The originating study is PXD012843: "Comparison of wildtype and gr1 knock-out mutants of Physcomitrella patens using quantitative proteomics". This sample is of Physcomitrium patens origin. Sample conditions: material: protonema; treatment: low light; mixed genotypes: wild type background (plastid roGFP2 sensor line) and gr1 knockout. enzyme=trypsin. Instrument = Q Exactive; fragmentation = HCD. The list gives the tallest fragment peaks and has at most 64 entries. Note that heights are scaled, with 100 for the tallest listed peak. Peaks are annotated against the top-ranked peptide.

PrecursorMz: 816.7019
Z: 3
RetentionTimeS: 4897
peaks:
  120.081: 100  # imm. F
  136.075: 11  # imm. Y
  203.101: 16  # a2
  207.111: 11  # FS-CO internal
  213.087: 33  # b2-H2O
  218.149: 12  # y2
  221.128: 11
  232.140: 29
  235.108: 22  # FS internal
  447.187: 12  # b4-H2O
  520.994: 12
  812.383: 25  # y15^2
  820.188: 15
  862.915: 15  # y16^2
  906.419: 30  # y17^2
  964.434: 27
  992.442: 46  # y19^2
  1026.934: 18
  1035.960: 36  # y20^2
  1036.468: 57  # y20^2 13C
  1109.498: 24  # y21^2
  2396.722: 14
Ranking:
  ETFSGDSTSERPQSATDAAYEAK 90%
Theoretical neutral mass: 2447.0725 Da | Explained intensity: 78% | Backbone bonds with an ion: 7 of 22 | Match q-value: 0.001 | Taxon: Physcomitrium patens | Observed mass: 2447.084 Da | Residues whose order the peaks leave open: E1-T2, G5-D6, S9-E21, A22-K23